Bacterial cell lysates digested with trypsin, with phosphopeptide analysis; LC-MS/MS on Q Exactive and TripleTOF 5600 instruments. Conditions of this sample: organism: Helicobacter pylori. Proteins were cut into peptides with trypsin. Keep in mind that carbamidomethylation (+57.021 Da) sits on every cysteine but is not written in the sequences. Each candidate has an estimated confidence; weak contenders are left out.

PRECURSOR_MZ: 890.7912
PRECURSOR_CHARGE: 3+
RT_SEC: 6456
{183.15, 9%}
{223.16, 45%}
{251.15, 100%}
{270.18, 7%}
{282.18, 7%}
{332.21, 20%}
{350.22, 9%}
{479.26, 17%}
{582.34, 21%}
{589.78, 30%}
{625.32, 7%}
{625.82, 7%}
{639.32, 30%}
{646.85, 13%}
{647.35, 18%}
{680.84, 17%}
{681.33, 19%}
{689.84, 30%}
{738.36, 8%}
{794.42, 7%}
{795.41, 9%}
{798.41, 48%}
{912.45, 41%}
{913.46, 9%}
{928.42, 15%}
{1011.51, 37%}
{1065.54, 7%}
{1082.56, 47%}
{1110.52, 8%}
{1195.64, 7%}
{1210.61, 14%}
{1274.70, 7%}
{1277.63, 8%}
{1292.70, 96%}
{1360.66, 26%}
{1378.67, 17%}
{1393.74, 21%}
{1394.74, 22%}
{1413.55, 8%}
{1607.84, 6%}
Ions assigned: y_5 at 582.34, y_8 +NTD at 912.45, y_9 +V at 1011.51, y_10 +A at 1082.56, y_11 +I at 1195.64, y_12 +P at 1292.70, y_12^2 at 646.85, y_13 +T at 1393.74, y_15 +DV at 1607.84, y_22^2 at 1210.61, b_2 +HL at 251.15, b_3 +V at 350.22, b_4 +E at 479.26, b_7 +YGV at 798.41, b_10^2 +HQD at 589.78, b_11 +V at 1277.63, b_11^2 at 639.32, b_12 +T at 1378.67, b_12^2 at 689.84, b_13^2 +P at 738.36, y_10-NH3 at 1065.54, y_12-H2O at 1274.70, y_15-H2O^2 at 795.41, b_3-H2O at 332.21, b_6-H2O at 681.33, b_12-H2O at 1360.66, b_12-H2O^2 at 680.84, a_2 at 223.16, PIA internal at 282.18, y_12^2 isotope at 647.35, y_13 isotope at 1394.74
What it could be:
1. HLVEYGVHQDVTPIAVNTDGQHLK (prob. 99%)
Modified residues: none | Elemental formula: C118H184N34O37 | Share of listed intensity explained: 91% | Backbone bonds with an ion: 13 of 23 | From protein: Cell division protein FtsZ (ftsZ, A0A1Q2RL55) | Neutral mass: 2669.352 Da | Residues whose order the peaks leave open: H1-L2, Y5-V7, H8-Q9, N17-D19, G20-K24